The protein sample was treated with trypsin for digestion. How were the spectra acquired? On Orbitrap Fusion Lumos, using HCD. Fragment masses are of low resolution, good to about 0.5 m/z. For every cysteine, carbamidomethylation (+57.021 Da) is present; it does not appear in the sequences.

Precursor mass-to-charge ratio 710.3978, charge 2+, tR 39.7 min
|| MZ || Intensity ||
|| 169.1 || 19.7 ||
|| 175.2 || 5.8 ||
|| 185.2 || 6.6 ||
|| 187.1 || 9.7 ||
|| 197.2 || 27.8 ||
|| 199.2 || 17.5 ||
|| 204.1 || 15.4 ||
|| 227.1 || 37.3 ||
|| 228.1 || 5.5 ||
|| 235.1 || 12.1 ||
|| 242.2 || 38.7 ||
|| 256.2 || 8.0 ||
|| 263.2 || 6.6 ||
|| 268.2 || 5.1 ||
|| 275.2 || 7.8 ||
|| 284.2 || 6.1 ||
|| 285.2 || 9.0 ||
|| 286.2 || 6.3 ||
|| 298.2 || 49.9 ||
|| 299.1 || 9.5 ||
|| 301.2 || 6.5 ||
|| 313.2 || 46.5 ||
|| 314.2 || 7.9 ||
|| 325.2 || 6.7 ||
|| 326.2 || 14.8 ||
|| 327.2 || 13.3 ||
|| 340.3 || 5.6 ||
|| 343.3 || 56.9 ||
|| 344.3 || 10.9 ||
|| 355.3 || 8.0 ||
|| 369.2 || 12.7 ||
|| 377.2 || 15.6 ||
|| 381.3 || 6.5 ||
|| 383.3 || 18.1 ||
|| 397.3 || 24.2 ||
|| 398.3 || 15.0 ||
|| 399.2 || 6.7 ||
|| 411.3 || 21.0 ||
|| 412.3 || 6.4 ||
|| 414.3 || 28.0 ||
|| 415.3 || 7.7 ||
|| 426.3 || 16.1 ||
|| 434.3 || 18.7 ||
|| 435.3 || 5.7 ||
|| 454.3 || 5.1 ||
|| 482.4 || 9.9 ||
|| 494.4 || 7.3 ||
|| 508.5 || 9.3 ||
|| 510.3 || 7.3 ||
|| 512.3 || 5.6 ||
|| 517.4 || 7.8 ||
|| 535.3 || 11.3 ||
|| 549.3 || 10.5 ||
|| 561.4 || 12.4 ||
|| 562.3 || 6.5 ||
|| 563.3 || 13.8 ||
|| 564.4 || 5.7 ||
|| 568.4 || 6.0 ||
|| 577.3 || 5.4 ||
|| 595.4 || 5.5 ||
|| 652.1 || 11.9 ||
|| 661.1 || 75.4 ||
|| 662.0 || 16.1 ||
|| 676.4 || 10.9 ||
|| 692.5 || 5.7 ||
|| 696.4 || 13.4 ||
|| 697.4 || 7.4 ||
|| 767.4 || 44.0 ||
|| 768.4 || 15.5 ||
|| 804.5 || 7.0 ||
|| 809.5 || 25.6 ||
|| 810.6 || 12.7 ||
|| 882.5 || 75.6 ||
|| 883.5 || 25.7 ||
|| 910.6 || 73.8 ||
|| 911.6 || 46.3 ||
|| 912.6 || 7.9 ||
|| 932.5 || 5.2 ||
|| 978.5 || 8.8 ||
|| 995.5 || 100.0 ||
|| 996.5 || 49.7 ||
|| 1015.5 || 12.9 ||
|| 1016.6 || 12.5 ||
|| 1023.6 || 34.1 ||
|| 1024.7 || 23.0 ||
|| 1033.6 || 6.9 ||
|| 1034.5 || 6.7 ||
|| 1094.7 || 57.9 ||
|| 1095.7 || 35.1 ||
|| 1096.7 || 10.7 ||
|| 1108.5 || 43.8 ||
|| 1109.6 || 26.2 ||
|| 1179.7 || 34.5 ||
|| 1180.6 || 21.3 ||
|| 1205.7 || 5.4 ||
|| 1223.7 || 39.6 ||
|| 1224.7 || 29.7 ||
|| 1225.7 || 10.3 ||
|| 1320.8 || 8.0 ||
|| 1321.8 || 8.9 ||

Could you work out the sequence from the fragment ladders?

The precursor appears at m/z 710.3978 with charge 2+; its neutral mass is 1418.781 Da.

Reading the y ions from the C-terminus, with water plus a proton (19.018) as the start:
y(n) 343.3: +324.3 = an open gap
y(n) 414.3: +71.0 = A
y(n) 561.4: +147.1 = F
y(n) 809.5: +248.1 = a gap consistent with F + T, or M(+15.99) + T
y(n) 910.6: +101.1 = T
y(n) 1023.6: +113.0 = L/I
y(n) 1094.7: +71.1 = A
y(n) 1223.7: +129.0 = E
y(n) 1320.8: +97.1 = P
Delta (MH+ - last y): 99.0 = V

In the b series, reading runs from the N-terminus and begins at a proton (1.007):
b2 197.2: +196.2 = a gap consistent with P + V
b3 326.2: +129.0 = E
b4 397.3: +71.1 = A
b5 510.3: +113.0 = L/I

Sequence with mass gaps: VPEALT{248.1}FA{324.3}. L is written for L/I.

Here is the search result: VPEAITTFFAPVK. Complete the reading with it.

TF weighs 248.116, for the gap of 248.1.
PVK weighs 324.216, for the gap of 324.3.
The whole peptide comes to 1418.781 Da, against 1418.781 measured.

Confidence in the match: 99%
Matched peaks: 661.1: y12 2+ | 910.6: y8 | 1094.7: y10 | 343.3: y3 | 298.2: a3 | 911.6: y8 isotope | 1223.7: y11 | 1095.7: y10 isotope | 1023.6: y9 | 1224.7: y11 isotope | 414.3: y4 | 197.2: b2 | 809.5: y7 | 397.3: b4 | 1024.7: y9 isotope | 169.1: a2 | 326.2: b3 | 810.6: y7 isotope | 369.2: a4 | 561.4: y5 | 482.4: a5 | 978.5: a9 | 1320.8: y12 | 415.3: y4 isotope | 510.3: b5 | 325.2: y3-H2O | 512.3: y9 2+ | 1205.7: y11-H2O